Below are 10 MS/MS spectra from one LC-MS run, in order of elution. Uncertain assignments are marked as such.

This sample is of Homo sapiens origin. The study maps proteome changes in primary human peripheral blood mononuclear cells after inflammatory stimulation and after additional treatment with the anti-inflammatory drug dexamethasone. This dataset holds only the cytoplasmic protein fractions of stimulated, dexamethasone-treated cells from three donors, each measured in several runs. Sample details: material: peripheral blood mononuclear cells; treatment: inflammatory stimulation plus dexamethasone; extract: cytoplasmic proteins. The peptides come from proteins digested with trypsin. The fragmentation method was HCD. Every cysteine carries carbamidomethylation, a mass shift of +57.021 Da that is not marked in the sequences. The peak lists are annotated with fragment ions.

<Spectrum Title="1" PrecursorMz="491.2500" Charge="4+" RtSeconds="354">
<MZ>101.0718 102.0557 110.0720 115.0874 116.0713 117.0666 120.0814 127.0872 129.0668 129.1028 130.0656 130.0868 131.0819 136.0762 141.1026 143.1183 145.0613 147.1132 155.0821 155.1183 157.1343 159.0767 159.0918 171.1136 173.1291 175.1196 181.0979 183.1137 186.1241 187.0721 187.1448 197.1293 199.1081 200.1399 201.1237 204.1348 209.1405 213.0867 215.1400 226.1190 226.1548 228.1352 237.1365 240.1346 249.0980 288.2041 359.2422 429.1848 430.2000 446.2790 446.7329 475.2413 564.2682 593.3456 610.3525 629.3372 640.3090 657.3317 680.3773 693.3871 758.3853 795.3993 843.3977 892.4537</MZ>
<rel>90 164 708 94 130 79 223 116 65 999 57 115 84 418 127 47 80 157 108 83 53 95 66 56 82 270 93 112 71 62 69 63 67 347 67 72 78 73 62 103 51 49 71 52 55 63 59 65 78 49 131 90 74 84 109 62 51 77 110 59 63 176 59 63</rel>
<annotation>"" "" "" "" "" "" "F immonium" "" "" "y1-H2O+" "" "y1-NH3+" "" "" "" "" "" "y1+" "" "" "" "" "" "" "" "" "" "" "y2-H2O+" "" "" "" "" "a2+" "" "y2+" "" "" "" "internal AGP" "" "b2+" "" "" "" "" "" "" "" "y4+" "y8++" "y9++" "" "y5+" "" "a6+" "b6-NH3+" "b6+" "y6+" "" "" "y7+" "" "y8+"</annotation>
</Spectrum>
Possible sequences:
1. NIGRDTPTSAGPN[+0.9840]SFNKGK (98%)

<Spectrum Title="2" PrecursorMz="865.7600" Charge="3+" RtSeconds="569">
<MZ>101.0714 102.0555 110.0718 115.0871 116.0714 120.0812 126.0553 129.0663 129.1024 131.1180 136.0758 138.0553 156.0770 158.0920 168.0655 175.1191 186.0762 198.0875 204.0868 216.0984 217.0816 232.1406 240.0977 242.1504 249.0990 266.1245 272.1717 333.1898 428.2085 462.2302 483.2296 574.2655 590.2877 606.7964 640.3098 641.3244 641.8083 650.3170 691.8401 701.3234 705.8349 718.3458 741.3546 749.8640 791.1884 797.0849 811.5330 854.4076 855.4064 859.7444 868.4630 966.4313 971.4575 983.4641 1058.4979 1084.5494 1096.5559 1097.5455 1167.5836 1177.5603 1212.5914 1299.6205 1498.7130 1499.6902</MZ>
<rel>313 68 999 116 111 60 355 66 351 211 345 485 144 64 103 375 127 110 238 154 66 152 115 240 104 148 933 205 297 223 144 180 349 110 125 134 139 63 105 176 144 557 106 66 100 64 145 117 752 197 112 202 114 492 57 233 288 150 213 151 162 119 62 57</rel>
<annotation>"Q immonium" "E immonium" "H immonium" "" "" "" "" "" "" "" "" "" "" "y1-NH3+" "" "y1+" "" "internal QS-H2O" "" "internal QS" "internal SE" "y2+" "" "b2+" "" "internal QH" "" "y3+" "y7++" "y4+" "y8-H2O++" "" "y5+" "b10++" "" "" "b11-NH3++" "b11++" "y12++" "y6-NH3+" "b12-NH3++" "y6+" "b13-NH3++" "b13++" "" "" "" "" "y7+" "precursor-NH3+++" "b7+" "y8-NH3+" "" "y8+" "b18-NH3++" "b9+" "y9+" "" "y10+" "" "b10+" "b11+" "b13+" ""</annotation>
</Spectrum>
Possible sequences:
1. LQQDRLNSEQSQALQHQQETGR isolated at M+1 (90%)

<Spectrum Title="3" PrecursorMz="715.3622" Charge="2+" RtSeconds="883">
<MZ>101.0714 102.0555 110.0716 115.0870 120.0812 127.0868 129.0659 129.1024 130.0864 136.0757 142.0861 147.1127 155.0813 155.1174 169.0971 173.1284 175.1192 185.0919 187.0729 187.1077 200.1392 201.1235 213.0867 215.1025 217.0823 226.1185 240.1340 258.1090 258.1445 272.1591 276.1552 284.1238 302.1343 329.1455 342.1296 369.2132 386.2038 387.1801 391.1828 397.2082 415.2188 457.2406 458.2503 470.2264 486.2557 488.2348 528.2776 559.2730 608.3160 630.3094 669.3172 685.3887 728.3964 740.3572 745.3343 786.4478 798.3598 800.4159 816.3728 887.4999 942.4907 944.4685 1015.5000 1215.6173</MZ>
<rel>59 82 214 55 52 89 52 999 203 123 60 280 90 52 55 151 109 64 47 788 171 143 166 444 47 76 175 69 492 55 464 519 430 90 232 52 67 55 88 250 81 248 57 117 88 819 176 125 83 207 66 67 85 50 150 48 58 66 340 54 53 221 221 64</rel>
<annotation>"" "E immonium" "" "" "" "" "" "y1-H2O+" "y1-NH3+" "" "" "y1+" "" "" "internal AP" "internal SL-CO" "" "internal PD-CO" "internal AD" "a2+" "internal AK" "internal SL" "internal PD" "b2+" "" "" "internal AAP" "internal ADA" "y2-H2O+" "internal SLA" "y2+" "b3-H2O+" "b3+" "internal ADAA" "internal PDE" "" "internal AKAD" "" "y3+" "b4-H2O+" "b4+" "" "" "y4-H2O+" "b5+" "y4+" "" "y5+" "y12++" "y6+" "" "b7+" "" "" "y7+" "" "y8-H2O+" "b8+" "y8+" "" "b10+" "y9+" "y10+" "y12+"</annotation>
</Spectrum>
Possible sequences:
1. DVSLAKADAAPDEK (99%)

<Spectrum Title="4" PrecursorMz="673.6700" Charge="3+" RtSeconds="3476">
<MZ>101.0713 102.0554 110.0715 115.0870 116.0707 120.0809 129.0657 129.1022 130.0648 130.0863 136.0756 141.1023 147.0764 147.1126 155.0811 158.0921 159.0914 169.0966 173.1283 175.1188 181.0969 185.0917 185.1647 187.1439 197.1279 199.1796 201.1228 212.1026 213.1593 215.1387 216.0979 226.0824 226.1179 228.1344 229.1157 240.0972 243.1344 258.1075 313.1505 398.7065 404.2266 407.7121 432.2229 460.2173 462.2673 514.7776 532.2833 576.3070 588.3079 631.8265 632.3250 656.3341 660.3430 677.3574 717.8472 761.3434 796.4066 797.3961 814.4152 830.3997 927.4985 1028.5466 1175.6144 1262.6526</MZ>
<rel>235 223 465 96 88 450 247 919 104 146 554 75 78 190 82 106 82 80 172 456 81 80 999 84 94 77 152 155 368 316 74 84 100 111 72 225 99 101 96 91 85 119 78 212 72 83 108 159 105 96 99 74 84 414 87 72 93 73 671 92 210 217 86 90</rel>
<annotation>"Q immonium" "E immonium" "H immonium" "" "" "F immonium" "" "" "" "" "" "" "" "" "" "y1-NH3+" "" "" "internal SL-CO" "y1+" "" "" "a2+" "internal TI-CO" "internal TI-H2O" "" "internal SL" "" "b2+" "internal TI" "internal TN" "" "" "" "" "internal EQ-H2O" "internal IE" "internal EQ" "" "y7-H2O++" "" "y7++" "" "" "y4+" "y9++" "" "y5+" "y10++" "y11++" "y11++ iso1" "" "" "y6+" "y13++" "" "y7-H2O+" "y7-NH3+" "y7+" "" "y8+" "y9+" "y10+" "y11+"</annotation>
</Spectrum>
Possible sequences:
1. VIEQNGDSFTIHTNSSLR isolated at M+1 (90%)

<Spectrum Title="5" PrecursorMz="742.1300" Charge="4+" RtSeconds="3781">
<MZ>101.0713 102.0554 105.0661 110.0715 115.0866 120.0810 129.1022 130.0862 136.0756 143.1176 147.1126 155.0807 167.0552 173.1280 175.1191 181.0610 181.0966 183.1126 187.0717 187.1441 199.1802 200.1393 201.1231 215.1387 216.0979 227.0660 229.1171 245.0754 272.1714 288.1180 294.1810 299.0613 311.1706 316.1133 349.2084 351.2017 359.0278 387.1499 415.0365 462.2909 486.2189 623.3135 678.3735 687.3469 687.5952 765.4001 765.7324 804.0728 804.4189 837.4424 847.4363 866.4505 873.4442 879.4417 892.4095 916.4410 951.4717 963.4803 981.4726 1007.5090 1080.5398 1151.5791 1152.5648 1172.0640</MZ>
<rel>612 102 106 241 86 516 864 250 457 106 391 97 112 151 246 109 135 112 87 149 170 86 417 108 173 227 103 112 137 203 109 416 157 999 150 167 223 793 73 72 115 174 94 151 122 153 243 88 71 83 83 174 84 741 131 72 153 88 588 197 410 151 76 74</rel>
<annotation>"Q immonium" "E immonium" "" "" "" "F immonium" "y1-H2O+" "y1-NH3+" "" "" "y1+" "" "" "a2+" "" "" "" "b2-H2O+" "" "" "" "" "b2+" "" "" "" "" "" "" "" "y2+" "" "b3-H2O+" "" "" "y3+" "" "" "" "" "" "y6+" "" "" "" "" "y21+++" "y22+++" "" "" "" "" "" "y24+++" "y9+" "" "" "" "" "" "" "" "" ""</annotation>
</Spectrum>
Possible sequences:
1. ISQPEDSRQPNNVIRQPLGPDGSQGFK isolated at M+1 (90%)

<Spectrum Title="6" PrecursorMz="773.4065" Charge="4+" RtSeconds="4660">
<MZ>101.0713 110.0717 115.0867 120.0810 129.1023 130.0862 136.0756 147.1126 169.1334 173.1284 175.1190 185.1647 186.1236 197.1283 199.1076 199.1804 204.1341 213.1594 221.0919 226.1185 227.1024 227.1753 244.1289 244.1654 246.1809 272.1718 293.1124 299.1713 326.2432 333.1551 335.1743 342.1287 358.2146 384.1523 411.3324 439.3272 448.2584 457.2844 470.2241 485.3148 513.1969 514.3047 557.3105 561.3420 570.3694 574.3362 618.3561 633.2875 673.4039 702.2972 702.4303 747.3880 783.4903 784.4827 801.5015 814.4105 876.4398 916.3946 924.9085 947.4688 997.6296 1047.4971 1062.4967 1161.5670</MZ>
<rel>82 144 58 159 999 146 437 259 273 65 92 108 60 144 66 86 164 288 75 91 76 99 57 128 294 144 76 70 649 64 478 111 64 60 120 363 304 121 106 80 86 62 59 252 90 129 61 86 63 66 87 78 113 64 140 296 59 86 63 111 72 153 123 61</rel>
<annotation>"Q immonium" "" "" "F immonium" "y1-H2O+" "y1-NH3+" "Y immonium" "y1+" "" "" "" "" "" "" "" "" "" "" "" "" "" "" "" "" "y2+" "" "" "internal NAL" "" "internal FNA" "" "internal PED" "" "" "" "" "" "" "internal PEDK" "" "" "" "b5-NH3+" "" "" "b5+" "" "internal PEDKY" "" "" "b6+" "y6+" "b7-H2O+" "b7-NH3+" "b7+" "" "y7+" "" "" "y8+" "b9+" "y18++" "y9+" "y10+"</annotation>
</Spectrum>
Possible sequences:
1. KFNALKVPVPEDKYTAQVDAEEKEDVK (90%)

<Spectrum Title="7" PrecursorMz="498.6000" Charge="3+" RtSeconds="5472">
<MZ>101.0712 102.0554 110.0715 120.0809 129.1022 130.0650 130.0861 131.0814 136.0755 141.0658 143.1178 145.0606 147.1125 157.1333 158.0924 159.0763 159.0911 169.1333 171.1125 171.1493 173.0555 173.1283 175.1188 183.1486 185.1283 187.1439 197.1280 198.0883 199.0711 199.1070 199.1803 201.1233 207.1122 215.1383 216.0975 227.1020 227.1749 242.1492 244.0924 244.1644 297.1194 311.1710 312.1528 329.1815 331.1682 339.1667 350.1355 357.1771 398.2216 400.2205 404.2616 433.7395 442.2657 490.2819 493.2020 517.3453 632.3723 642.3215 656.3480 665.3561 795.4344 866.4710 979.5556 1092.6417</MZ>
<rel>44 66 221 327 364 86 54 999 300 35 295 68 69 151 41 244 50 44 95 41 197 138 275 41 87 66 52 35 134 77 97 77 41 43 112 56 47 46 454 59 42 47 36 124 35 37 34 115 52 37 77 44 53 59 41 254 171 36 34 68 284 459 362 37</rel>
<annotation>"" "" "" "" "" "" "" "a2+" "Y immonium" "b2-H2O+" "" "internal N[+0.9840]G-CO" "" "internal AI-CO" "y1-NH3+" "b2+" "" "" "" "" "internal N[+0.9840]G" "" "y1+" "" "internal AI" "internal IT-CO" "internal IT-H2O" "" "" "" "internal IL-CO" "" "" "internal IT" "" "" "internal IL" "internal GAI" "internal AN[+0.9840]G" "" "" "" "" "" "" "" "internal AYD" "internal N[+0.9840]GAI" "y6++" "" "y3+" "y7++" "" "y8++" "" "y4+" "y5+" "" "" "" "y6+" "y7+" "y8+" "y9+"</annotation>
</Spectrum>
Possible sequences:
1. SAN[+0.9840]GAILAYDITKR (90%)

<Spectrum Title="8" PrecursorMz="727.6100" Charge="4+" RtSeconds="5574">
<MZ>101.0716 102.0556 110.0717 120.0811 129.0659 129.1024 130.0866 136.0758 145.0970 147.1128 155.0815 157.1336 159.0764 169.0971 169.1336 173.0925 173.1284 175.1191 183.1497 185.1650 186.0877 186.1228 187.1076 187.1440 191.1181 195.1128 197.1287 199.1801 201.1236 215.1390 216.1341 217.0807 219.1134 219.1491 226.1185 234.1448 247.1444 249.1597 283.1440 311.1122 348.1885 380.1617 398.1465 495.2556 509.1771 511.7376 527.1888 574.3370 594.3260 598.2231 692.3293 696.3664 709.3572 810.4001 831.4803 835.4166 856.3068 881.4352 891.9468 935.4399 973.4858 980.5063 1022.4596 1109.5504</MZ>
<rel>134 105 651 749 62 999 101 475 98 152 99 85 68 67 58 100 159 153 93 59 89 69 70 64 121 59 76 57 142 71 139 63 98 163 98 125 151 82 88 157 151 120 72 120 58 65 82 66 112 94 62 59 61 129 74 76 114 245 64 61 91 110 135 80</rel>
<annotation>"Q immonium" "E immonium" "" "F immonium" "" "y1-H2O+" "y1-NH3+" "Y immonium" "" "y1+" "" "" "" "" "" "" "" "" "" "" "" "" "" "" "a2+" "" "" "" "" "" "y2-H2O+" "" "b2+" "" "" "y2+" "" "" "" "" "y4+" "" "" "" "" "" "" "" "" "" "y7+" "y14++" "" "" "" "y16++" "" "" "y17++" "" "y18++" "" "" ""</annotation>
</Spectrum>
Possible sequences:
1. FATASADGQIYIYDGKTGEKVCALGGSK (90%)

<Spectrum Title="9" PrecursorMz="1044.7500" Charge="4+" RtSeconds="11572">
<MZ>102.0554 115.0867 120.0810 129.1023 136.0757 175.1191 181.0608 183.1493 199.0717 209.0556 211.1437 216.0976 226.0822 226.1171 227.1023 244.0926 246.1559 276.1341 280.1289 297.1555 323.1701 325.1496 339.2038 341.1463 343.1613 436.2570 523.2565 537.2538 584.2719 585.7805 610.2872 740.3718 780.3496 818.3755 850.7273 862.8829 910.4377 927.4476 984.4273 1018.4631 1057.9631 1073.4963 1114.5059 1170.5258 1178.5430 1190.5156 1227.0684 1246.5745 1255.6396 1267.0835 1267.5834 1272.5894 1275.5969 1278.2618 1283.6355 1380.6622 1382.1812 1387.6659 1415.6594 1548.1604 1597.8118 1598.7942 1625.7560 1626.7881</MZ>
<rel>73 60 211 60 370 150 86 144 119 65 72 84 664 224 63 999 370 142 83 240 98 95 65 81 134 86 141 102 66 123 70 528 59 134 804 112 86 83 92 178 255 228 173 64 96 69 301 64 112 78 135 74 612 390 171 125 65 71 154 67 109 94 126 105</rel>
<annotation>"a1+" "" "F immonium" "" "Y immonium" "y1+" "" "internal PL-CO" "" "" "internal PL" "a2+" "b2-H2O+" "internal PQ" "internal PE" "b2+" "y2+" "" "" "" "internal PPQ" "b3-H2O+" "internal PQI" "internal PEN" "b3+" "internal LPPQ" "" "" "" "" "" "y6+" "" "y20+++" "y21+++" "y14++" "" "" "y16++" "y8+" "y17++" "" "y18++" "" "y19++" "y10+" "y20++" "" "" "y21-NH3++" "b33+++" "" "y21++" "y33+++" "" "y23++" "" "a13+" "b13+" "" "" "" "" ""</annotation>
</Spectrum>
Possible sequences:
1. ENVPENSRPATGYPLPPQIFNESQYRGDYDAFFEAR isolated at M+1 (90%)

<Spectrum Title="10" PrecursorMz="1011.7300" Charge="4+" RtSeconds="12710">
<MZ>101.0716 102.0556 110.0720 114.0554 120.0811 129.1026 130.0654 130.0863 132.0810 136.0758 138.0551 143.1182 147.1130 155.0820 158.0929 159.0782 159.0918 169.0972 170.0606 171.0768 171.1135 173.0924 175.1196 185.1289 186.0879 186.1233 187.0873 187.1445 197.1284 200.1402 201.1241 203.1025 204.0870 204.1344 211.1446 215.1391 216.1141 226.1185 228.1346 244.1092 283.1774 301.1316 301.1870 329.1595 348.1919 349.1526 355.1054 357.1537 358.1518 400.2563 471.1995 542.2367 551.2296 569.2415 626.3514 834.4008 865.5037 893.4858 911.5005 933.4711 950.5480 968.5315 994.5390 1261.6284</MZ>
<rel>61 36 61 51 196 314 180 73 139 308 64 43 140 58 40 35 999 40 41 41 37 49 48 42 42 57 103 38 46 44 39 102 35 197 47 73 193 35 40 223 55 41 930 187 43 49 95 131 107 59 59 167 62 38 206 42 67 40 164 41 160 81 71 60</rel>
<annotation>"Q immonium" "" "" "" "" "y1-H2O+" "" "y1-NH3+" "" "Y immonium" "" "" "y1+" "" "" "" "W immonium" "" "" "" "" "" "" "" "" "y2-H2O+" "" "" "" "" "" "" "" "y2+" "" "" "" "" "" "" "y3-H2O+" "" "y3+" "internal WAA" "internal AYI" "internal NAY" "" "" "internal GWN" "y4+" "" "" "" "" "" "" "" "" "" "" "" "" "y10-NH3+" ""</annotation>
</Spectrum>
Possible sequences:
1. MAGWNAYIDNLMADGTCQDAAIVGYKDSPSVWAAVPGK isolated at M+1 (55%)